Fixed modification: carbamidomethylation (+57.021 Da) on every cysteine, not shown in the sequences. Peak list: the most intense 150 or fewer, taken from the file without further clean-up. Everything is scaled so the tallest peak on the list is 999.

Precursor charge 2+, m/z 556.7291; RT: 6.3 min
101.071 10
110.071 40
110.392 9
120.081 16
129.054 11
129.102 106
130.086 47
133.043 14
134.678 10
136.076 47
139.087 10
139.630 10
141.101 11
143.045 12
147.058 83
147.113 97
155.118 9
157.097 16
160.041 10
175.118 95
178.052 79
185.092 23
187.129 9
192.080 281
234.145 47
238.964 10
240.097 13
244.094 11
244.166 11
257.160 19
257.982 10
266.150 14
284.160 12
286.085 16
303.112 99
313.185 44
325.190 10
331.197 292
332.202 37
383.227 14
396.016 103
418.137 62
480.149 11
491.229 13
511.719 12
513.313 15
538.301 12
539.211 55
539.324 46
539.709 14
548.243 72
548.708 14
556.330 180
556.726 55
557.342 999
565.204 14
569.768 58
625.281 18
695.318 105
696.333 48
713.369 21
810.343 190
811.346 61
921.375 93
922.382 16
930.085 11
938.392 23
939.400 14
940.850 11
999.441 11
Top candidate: (+43.01)-MQDFGCPSK
Reliability: high
Modified residues: carbamylation on the N-terminus; Precursor mass error: +0.9 ppm; Backbone bonds with an ion: 8 of 8; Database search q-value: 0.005; Protein: EGF-like domain-containing protein (DDB_G0270488, Q55E77); Position in protein: 191-199; Species: Dictyostelium discoideum; Observed mass: 1111.444 Da; Order not shown by the fragments: none
Annotation: 147.113 -> y1 | 234.145 -> y2 | 331.197 -> y3 | 491.229 -> y4 | 548.243 -> y5 | 695.318 -> y6 | 810.343 -> y7 | 938.392 -> y8 | 303.112 -> b2 | 418.137 -> b3 | 565.204 -> b4 | 129.102 -> y1-H2O | 130.086 -> y1-NH3 | 313.185 -> y3-H2O | 921.375 -> y8-NH3 | 286.085 -> b2-NH3 | 147.058 -> a1 | 556.726 -> precursor++ | 157.097 -> internal-PS-CO | 185.092 -> internal-PS | 244.094 -> internal-QD | 101.071 -> imm. Q | 120.081 -> imm. F | 133.043 -> imm. C(cam) | 332.202 -> y3 M+1 | 811.346 -> y7 M+1 | 922.382 -> y8-NH3 M+1 | 939.400 -> y8 M+1

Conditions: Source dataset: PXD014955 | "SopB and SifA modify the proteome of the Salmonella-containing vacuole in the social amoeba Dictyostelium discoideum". Organisms in this study: Dictyostelium discoideum and Salmonella enterica subsp. enterica serovar Typhimurium str. 14028S. Sample conditions: fraction: gel slice 1. Cleavage enzyme: trypsin. The spectra come from Q Exactive, and fragmentation was by HCD.